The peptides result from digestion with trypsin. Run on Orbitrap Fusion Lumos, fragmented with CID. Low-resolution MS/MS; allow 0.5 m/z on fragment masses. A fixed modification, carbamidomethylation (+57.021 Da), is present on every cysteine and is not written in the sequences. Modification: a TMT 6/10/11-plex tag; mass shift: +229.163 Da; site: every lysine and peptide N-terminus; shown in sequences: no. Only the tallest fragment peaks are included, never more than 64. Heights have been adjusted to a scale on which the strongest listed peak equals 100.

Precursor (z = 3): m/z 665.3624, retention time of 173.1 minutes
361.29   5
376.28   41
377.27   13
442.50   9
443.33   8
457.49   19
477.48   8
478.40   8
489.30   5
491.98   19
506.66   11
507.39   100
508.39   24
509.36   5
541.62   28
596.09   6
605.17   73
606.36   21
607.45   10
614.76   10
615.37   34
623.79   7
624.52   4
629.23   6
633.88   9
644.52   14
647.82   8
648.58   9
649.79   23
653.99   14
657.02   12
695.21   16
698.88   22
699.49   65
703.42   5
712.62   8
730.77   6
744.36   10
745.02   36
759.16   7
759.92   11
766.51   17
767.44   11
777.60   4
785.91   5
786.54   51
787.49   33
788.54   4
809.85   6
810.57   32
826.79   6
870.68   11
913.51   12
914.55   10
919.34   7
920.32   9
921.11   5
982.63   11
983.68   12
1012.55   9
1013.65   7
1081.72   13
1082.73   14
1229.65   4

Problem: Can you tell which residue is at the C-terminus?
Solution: Lysine (K).

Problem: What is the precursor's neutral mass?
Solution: Neutral mass: 1993.065 Da; formula: (m/z − 1.00728) × 3.

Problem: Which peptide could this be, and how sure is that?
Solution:
* MPSLQPVVM[Oxidation]CVMK [99%]

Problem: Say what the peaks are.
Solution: y1 = 376.28; y2 = 507.39; y4 = 766.51; y5 = 913.51; y5^2 = 457.49; y6 = 1012.55; y8^2 = 605.17; b1 = 361.29; b5 = 786.54; b6^2 = 442.50; b7 = 982.63; b7^2 = 491.98; b8 = 1081.72; b8^2 = 541.62; b9^2 = 614.76; b10^2 = 695.21; b11^2 = 744.36; y2-18 = 489.30; y11-18^2 = 759.92; y1 isotope = 377.27; y2 isotope = 508.39; y4 isotope = 767.44; b5 isotope = 787.49

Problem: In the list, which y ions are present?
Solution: y1, y2, y4, y5, y6 and y8.

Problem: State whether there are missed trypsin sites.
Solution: No missed cleavages.

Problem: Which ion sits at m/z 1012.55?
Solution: Ion y6 is the peak at m/z 1012.55: the last 6 residues (VMCVMK), charge 1+.

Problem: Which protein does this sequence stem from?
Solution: Negative elongation factor B (NELFB, Q8WX92), residues 106 to 118.